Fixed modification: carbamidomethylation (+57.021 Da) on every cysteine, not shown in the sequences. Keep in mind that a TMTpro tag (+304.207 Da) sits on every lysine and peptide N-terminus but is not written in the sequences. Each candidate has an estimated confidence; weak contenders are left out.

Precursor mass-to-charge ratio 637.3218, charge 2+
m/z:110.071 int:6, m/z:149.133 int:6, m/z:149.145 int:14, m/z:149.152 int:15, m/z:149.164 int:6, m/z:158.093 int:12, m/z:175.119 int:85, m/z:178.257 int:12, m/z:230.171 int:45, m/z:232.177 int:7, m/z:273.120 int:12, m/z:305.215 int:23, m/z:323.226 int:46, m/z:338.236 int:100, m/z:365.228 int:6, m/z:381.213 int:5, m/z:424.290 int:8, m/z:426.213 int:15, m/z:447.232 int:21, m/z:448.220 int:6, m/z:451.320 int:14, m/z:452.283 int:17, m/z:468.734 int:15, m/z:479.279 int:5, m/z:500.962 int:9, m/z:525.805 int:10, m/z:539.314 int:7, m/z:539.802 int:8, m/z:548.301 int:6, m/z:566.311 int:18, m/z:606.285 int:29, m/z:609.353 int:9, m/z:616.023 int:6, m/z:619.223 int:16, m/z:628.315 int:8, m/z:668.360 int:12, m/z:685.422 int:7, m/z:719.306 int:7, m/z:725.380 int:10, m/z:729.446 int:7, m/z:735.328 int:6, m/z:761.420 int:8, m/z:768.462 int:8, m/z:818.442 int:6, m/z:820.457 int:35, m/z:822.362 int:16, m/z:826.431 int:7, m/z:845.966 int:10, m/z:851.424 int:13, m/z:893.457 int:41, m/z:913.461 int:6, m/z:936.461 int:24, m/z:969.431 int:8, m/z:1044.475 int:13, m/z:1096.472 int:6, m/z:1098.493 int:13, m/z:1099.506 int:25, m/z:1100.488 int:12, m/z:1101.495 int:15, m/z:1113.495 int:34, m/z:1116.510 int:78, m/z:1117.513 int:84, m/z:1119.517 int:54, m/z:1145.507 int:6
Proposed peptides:
  FSEGTSADR, near certain, 99%
PTMs: only the fixed ones
Chemical formula: C47[13C]7H85N13[15N]2O20
Precursor mass error: +1.5 ppm
Explained intensity: 22%
Bond coverage: 7 of 8
Species: Mus musculus
Precursor neutral mass: 1272.629 Da
Labelled peaks:
y1-NH3	158.093
y1	175.119
y2-NH3	273.120
tag ion	305.215
a1	424.290
y4	448.220
b1	452.283
b2	539.314
y6	606.285
precursor-H2O++	628.315
b3	668.360
b4	725.380
y7	735.328
y8	822.362
b5	826.431
b6	913.461

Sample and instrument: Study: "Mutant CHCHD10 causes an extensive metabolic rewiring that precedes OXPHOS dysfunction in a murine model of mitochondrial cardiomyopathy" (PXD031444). The material is from Mus musculus. Digested with trypsin. MS2 spectra: HCD, acquired on Orbitrap Fusion Lumos.